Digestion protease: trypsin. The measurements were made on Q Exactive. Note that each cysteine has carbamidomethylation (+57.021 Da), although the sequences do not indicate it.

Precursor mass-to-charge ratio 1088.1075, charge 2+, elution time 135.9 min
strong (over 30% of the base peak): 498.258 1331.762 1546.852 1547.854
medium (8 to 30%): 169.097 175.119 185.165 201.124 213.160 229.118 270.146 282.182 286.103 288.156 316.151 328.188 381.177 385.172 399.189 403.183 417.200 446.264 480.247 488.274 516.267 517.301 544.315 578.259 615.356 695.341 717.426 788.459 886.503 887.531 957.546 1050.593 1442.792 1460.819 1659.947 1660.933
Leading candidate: LDSTVISQPAIYVASLAAVEK, 99%
Molecular formula: C98H163N23O32
Mass error: +7.8 ppm
Explained intensity: 73%
Cleavages seen: 12 of 20
Observed mass: 2174.200 Da
Order taken from the database: L1-D2, S7-Q8, P9-I11, S15-L16, A18-K21
Identified fragments:
169.097	internal PA
185.165	internal VI-CO
201.124	a2
213.160	internal VI
229.118	b2
282.182	internal PAI
288.156	a3
316.151	b3
399.189	b4-H2O
403.183	internal DSTV
417.200	b4
446.264	y4
488.274	a5
498.258	b5-H2O
516.267	b5
517.301	y5
544.315	internal PAIYV
615.356	internal PAIYVA
717.426	y7
788.459	y8
887.531	y9
1050.593	y10
1331.762	y13
1442.792	y14-NH3
1546.852	y15
1547.854	y15 M+1
1659.947	y16